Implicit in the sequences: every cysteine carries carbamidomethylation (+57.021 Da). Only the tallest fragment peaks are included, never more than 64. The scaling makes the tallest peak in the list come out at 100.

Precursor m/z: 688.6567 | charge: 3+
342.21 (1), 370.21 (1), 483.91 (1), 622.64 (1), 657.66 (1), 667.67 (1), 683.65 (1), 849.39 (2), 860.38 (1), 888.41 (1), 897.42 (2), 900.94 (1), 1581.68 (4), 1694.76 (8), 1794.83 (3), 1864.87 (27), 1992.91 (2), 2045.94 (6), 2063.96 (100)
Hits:
1. AQAVLEEDHYGM[Oxidation]EDVK[hydroxyisobutyryl]K, very low, 35%
Precursor neutral mass: 2062.948 Da
Peak identities:
1581.68	y12
1694.76	y13
897.42	y14++
1864.87	y15
1992.91	y16
370.21	b4
888.41	y14-H2O++
342.21	a4
2063.96	p

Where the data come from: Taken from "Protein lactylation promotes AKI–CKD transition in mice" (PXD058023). This sample is of Mus musculus origin. The sample was digested using trypsin. Acquisition was done on timsTOF Pro. Fragment peaks have been charge-reduced to 1+ wherever their charge could be determined.